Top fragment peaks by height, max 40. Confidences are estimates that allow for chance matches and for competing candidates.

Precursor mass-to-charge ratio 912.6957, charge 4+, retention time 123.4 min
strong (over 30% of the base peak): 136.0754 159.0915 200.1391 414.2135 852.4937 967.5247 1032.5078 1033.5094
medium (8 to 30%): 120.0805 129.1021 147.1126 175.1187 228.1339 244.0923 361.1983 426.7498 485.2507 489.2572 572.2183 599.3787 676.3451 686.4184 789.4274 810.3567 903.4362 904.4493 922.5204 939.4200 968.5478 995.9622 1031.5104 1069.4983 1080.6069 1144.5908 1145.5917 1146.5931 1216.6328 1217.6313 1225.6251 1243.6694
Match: NLWAPVADTHEGHITSDMQLSTYLDPALELGPR (confidence 90%)
Modifications: none
Calculated monoisotopic mass: 3646.7726 Da
Mass error: -5.2 ppm
Share of listed intensity explained: 47%
Interpreted peaks: Y immonium (136.0754), W immonium (159.0915), y1 (175.1187), a2 (200.1391), b2 (228.1339), b3 (414.2135), y8²⁺ (426.7498), b4 (485.2507), y8 (852.4937), y9 (967.5247), b29³⁺ (1069.4983), y10 (1080.6069), y11 (1243.6694)

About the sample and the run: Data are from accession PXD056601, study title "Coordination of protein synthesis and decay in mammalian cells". In terms of species, the sample is from Mus musculus. Peptides were generated by digestion with trypsin. Acquired on Orbitrap Exploris 480 with HCD.